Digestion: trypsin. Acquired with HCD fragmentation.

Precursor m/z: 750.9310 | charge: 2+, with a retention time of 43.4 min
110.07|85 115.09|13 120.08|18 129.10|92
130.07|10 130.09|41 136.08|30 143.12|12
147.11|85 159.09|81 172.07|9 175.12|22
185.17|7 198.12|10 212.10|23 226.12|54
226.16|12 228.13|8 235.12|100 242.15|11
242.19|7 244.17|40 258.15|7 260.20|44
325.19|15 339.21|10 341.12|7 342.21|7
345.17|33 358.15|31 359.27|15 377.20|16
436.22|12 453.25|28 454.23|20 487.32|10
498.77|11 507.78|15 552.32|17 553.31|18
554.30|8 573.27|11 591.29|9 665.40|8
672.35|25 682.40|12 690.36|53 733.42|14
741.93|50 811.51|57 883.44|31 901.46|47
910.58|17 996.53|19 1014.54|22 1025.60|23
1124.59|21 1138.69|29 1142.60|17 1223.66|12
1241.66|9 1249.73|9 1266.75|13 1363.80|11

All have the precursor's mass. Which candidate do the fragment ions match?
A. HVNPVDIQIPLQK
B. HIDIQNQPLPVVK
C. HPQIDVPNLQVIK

Answer: C (HPQIDVPNLQVIK). Count the b and y ions that match: 3 for A, 3 for B and 19 for C.

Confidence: 0.99
Annotated peaks: {"110.07": "imm(H)", "129.10": "y1-18", "130.09": "y1-17", "147.11": "y1", "198.12": "internal PQ-28", "212.10": "internal PN", "226.12": "internal PQ", "228.13": "internal NL", "235.12": "b2", "242.15": "internal QI", "242.19": "y2-18", "260.20": "y2", "325.19": "internal PNL", "339.21": "internal PQI", "345.17": "b3-18", "359.27": "y3", "453.25": "internal PNLQ", "454.23": "internal PQID", "487.32": "y4", "498.77": "b9-18^2", "507.78": "b9^2", "552.32": "internal PNLQV", "573.27": "b5-18", "591.29": "b5", "665.40": "internal PNLQVI", "672.35": "b6-18", "682.40": "y12^2", "690.36": "b6", "741.93": "precursor-18^2", "811.51": "y7", "883.44": "b8-18", "901.46": "b8", "910.58": "y8", "996.53": "b9-18", "1014.54": "b9", "1025.60": "y9", "1124.59": "b10-18", "1138.69": "y10", "1142.60": "b10", "1223.66": "b11-18", "1241.66": "b11", "1249.73": "y11-17", "1266.75": "y11", "1363.80": "y12"}